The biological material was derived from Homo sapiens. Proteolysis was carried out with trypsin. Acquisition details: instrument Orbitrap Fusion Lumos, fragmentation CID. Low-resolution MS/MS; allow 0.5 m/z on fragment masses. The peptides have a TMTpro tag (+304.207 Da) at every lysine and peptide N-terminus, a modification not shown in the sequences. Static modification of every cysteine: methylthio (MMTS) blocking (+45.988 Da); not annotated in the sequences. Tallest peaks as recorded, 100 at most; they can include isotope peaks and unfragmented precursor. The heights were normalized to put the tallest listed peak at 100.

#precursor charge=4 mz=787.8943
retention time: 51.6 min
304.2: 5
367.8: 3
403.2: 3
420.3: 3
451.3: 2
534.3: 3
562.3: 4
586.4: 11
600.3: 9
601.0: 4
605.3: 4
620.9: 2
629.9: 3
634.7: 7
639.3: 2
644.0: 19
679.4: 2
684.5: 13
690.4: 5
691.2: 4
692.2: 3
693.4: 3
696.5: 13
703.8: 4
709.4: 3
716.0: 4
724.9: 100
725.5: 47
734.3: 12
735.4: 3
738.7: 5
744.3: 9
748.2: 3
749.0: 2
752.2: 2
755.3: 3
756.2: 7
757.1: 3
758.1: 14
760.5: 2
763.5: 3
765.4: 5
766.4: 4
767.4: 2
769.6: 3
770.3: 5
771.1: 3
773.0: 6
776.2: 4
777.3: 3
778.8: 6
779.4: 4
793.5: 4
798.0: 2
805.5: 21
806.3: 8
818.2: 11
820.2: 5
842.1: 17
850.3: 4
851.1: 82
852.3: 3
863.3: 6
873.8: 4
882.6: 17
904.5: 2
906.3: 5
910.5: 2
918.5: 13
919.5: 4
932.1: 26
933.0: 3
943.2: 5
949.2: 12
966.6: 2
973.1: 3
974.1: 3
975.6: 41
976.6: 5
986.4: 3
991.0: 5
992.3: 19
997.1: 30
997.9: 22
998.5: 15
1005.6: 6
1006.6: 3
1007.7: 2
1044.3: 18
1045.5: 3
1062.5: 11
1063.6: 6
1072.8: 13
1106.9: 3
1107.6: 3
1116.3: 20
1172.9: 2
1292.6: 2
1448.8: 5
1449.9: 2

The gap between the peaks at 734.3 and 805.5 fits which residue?
The spacing comes out at 71.2. That corresponds to alanine (A), residue mass 71.0.

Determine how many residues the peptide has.
Length: 23 residues.

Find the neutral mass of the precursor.
Result 3147.548 Da; calc: (m/z − 1.00728) × 4.

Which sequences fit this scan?
DNAEAISGHSVEADPKEVEEEER, near certain, 99%

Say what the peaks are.
y9²⁺ (724.9) | b14²⁺ (851.1) | y14²⁺ (975.6) | y13²⁺ (932.1) | b5 (805.5) | y17²⁺ (1116.3) | b22³⁺ (992.3) | b10²⁺ (644.0) | y15²⁺ (1044.3) | y12²⁺ (882.6) | b14-H2O²⁺ (842.1) | b12²⁺ (758.1) | b11-H2O²⁺ (684.5) | y15³⁺ (696.5) | y16²⁺ (1072.8) | b6 (918.5) | b21³⁺ (949.2) | b4 (734.3) | b8 (1062.5) | y11²⁺ (818.2) | b9²⁺ (600.3) | b8+i (1063.6) | b7 (1005.6) | y2 (304.2) | y9 (1448.8) | b3 (605.3) | y4 (562.3) | b13²⁺ (793.5) | y5 (691.2) | b1 (420.3) | b2 (534.3) | b11²⁺ (693.4) | b7+i (1006.6) | b4+i (735.4) | y9+i (1449.9)